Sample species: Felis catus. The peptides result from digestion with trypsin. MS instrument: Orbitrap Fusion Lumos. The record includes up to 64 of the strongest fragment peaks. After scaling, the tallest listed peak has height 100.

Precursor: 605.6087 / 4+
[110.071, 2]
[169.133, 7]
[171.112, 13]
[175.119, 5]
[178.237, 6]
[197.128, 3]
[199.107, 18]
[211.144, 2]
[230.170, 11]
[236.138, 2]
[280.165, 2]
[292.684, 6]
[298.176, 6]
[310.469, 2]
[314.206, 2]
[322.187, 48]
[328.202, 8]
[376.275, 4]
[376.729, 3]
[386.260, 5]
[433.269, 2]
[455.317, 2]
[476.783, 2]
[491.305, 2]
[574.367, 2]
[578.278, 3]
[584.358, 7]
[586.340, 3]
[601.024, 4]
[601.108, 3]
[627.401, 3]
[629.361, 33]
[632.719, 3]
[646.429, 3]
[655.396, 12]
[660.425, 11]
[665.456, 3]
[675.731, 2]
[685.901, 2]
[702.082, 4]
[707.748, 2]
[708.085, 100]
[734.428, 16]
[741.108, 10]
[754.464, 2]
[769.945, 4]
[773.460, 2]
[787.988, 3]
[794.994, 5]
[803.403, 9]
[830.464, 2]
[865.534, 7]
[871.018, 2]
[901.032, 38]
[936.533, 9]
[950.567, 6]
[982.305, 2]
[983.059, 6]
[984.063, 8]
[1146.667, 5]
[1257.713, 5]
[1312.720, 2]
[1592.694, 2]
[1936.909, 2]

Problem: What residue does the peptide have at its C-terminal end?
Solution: It is arginine (R).

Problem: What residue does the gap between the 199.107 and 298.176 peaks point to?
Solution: The observed gap, 99.069, agrees with the residue mass of valine (V), 99.068.

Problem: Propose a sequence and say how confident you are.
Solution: TPVPEK[TMT6plex]APLPK[TMT6plex]PATPDFR [almost certain, 99%]

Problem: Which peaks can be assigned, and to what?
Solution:
int(PV-28): 169.133
a2: 171.112
y1: 175.119
int(PV): 197.128
b2: 199.107
int(PL): 211.144
whole tag: 230.170
b3-18: 280.165
b3: 298.176
y2: 322.187
int(PK[TMT6plex]): 455.317
b7^2: 476.783
int(PEK[TMT6plex]): 584.358
prec-18^4: 601.108
int(K[TMT6plex]PAT): 627.401
y9^2: 629.361
y13^3: 632.719
int(PEK[TMT6plex]A): 655.396
int(PLPK[TMT6plex]): 665.456
y14^3: 675.731
y10^2: 685.901
y15^3: 708.085
y11^2: 734.428
y16^3: 741.108
y12^2: 769.945
y17^3: 773.460
y7: 803.403
int(PEK[TMT6plex]APL): 865.534
y9: 1257.713